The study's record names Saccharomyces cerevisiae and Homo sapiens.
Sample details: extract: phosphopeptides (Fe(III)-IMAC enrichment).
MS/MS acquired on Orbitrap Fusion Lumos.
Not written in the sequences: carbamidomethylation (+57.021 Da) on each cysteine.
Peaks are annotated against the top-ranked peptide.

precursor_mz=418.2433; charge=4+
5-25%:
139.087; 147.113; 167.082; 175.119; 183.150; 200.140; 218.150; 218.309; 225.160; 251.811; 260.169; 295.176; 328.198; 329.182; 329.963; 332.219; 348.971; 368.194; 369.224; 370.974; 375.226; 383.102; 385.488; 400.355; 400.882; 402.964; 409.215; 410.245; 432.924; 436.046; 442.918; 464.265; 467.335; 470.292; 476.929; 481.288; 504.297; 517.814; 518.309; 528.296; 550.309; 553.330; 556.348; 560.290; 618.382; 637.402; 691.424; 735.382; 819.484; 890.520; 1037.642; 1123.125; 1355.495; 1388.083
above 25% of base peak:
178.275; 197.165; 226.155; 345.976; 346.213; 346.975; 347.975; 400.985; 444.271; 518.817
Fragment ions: [(147.113, "y1"), (218.150, "y2"), (346.213, "y3"), (556.348, "y5"), (470.292, "y8 2+"), (518.817, "y9 2+"), (476.929, "y12 3+"), (467.335, "b4"), (200.140, "y2-H2O"), (328.198, "y3-H2O"), (329.182, "y3-NH3"), (553.330, "y10-H3PO4 2+"), (225.160, "b2-NH3"), (410.245, "internal PLQA"), (481.288, "internal PLRN"), (691.424, "internal PLRNPL")]
Possible identities:
1. KIPKS[Phospho]PLRNPLQAK (confidence 99%)
Modified residues: phosphorylation on S5
Chemical formula: C72H129N22O21P
Intensity explained: 27%
Backbone bonds with an ion: 8 of 13
Stretches of unproven order: K1-I2, P3-K4, L7-N9, P10-L11